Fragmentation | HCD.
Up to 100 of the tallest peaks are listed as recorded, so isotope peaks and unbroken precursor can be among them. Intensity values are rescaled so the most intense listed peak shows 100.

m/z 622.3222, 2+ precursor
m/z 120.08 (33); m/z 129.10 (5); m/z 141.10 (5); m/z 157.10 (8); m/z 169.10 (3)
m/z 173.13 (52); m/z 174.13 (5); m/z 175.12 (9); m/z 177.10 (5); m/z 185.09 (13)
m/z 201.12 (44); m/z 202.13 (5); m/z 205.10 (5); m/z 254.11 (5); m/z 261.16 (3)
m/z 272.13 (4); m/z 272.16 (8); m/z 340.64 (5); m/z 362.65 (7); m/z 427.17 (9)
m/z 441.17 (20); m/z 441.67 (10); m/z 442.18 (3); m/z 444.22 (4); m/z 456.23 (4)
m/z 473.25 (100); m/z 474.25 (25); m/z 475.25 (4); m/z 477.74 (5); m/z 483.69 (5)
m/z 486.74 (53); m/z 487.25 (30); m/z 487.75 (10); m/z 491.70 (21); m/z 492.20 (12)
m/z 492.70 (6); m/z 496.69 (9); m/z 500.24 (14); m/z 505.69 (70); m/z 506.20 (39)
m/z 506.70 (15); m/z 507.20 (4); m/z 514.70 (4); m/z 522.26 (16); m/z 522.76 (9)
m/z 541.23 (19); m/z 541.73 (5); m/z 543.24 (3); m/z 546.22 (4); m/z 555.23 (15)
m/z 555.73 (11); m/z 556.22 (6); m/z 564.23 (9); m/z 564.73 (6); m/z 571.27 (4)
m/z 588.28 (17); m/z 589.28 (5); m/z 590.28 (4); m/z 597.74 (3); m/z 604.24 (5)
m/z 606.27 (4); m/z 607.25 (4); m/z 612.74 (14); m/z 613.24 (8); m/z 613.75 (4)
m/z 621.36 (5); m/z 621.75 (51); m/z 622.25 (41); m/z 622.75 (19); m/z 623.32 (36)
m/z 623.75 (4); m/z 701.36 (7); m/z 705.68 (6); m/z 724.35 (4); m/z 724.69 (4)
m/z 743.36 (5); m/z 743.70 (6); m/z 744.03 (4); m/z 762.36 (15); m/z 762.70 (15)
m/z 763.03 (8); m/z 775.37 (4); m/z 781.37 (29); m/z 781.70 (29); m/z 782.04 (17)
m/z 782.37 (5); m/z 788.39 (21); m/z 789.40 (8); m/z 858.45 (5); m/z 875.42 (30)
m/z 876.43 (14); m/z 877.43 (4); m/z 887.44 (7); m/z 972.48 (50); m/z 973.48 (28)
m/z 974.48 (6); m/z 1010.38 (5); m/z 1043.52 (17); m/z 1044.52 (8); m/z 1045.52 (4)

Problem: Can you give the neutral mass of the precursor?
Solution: From (m/z − 1.00728) × 2 we get 1242.630 Da.

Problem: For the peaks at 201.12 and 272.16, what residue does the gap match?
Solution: The gap is 71.04, which matches alanine (A), residue mass 71.04.

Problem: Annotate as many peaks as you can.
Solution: 141.10 (internal AP-CO) | 157.10 (internal PS-CO) | 169.10 (internal AP) | 173.13 (a2) | 174.13 (a2 13C) | 175.12 (y1) | 185.09 (internal PS) | 201.12 (b2) | 202.13 (b2 13C) | 254.11 (internal PSS-H2O) | 272.13 (internal PSS) | 272.16 (b3) | 473.25 (y4) | 474.25 (y4 13C) | 475.25 (y4 13C2) | 477.74 (y9-H2O^2) | 486.74 (y9^2) | 487.25 (y9^2 13C) | 487.75 (y9^2 13C2) | 500.24 (internal PSSLD) | 522.26 (y10^2) | 522.76 (y10^2 13C) | 588.28 (y5) | 589.28 (y5 13C) | 701.36 (y6) | 788.39 (y7) | 789.40 (y7 13C) | 875.42 (y8) | 876.43 (y8 13C) | 877.43 (y8 13C2) | 972.48 (y9) | 973.48 (y9 13C) | 974.48 (y9 13C2) | 1043.52 (y10) | 1044.52 (y10 13C) | 1045.52 (y10 13C2)

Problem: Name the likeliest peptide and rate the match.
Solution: SIAPSSLDPSNR, high

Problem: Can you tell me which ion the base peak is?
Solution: The ion y4 accounts for m/z 473.25: the last 4 residues (PSNR), charge 1+.

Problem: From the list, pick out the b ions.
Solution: b2 and b3.